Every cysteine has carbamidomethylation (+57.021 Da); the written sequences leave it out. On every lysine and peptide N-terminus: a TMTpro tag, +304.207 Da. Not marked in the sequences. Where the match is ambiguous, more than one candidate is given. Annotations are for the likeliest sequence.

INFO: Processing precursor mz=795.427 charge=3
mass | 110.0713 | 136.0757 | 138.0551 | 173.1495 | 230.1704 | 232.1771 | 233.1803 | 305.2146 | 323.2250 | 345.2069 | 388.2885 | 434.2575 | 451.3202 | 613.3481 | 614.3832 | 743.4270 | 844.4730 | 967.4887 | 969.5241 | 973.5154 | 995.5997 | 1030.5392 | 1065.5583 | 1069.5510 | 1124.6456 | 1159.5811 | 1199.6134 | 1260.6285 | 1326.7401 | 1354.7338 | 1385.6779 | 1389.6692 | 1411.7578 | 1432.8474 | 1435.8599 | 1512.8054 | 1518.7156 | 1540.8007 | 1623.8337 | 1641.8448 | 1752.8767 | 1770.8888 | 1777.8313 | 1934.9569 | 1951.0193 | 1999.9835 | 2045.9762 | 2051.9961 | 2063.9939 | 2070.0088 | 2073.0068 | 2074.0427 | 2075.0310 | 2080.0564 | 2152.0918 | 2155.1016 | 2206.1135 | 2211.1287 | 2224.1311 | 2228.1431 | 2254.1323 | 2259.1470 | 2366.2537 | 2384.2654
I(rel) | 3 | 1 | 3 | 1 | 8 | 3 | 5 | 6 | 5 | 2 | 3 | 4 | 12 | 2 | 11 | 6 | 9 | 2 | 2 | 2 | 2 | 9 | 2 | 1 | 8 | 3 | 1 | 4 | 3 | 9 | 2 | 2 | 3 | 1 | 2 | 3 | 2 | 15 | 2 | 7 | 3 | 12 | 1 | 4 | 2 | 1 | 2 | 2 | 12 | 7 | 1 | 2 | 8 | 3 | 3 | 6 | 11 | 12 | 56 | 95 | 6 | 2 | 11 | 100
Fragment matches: 136.0757 imm(Y); 305.2146 tag ion; 434.2575 b1+; 451.3202 y1+; 613.3481 b5++; 614.3832 y2+; 743.4270 y3+; 844.4730 y4+; 967.4887 b11++; 973.5154 y5+; 995.5997 b3+; 1030.5392 y6+; 1124.6456 b4+; 1159.5811 y7+; 1260.6285 y8+; 1326.7401 a6+; 1354.7338 b6+; 1389.6692 y9+; 1411.7578 b7+; 1512.8054 a8+; 1518.7156 y10+; 1540.8007 b8+; 1623.8337 b9-H2O+; 1641.8448 b9+; 1752.8767 b10-H2O+; 1770.8888 b10+; 1951.0193 y11+; 2384.2654 prec+
Match: EKEETEGETEYK
Confidence: 0.99
Lower-ranked matches: none
PTMs: only the fixed ones
Explained intensity: 46%
Backbone bonds with an ion: 11 of 11
Protein match: Corepressor interacting with RBPJ 1 (Cir1, Q5U2T8)
Taxon: Rattus norvegicus

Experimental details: The origin of the sample is Rattus norvegicus. Conditions of this sample: material: hippocampus; time: young adult (8 weeks old at start); tmt mix: ethanol gavage and water gavage rats; fraction: 14. Enzyme: trypsin. The mass spectrometer used for acquisition was Q Exactive HF.